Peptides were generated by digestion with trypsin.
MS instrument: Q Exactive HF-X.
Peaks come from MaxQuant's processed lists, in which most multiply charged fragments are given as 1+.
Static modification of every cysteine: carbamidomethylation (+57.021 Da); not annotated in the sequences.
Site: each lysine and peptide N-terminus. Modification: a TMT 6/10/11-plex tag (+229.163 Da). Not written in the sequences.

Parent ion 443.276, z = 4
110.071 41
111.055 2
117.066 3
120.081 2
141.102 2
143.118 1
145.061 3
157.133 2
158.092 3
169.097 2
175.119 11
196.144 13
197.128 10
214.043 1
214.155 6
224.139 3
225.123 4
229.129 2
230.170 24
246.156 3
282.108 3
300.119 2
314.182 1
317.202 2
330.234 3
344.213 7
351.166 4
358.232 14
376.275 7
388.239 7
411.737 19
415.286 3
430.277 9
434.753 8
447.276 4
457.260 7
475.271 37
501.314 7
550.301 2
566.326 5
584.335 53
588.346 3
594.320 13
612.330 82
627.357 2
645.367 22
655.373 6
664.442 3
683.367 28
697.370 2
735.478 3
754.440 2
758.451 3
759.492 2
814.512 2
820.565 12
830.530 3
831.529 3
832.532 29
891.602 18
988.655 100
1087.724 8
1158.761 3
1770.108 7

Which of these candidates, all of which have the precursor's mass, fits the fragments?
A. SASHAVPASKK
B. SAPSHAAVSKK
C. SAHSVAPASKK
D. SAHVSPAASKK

SASHAVPASKK, candidate A. For the b and y ions, the match counts are 11 for A, 4 for B, 8 for C and 5 for D.

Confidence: 0.99
Ions assigned: [(988.655, "y5"), (612.330, "b4"), (584.335, "a4"), (110.071, "Imm-H"), (475.271, "b3"), (683.367, "b5"), (230.170, "tag ion"), (891.602, "y4"), (594.320, "b4-H2O"), (820.565, "y3"), (197.128, "int(VP)"), (1087.724, "y6"), (388.239, "b2"), (457.260, "b3-H2O"), (376.275, "y1"), (655.373, "a5"), (447.276, "a3"), (1158.761, "y7"), (141.102, "int(PA-CO)"), (317.202, "b1"), (169.097, "int(PA)")]